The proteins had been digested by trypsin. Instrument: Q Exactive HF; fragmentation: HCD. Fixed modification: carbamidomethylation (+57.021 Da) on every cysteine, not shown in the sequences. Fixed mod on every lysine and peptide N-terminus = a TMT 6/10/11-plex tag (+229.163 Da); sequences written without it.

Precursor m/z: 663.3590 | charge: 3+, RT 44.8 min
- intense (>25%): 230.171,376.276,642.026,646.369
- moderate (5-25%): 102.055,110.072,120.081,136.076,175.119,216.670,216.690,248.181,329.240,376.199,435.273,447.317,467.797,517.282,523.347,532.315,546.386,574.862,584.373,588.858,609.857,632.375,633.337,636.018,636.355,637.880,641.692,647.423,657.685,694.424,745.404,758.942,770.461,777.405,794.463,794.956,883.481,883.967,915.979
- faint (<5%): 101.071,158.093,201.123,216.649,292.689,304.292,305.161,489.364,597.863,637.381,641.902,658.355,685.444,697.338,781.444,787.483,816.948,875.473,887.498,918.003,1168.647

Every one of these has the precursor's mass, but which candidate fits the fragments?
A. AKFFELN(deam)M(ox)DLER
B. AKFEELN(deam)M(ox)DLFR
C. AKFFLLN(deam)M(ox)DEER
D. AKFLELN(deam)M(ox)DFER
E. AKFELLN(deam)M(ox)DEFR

B fits best.

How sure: 99%
Ion assignments: imm(E) (102.055), imm(F) (120.081), y1-NH3 (158.093), y1 (175.119), tag ion (230.171), y2-NH3 (305.161), y3 (435.273), b4^2+ (467.797), b5^2+ (532.315), b6^2+ (588.858), y5-CH4SO (633.337), prec-CH4SO^3+ (642.026), b7^2+ (646.369), prec-NH3^3+ (657.685), y5 (697.338), b9^2+ (777.405)